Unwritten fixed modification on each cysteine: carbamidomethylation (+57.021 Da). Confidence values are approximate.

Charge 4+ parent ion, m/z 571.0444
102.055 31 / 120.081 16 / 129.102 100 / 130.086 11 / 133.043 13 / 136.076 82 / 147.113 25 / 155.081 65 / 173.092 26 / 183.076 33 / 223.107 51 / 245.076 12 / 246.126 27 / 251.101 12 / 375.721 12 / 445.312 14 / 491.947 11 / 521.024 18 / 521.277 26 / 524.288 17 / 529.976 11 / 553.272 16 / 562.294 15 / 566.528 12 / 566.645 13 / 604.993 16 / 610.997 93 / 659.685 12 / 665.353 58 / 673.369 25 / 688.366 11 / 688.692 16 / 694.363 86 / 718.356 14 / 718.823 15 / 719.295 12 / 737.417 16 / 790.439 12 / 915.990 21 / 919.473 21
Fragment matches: 147.11 = y1 +K | 445.31 = y4 +GKL | 919.47 = y8 | 524.29 = y9(2+) +K | 673.37 = y12(2+) +NAI | 737.42 = y13(2+) +K | 491.95 = y13(3+) | 915.99 = y16(2+) +DEI | 611.00 = y16(3+) | 665.35 = y17(3+) +Y | 694.36 = y18(3+) +S | 521.02 = y18(4+) | 129.10 = y1-H2O | 130.09 = y1-NH3 | 183.08 = b2-H2O | 102.06 = a1 | 173.09 = a2 | 223.11 = int(SY-CO) | 245.08 = int(DE) | 251.10 = int(SY) | 136.08 = imm. Y | 521.28 = y18(4+) isotope
Interpretation: EASYDEIKNAIKEESEGKLK (prob. 99%)
Calculated monoisotopic mass: 2280.1485 Da
Precursor error: -0.0 ppm
Observed mass: 2280.148 Da
Stretches of unproven order: E1-A2, D5-I7, N9-I11, E13-E16, G17-L19

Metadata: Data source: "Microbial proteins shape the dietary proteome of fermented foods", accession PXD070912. The sample: material: tempeh; extract: SDS lysate, S-Trap tryptic peptides. The protease here was trypsin. Peptides were fragmented with HCD and the spectra were recorded on Orbitrap Exploris 480.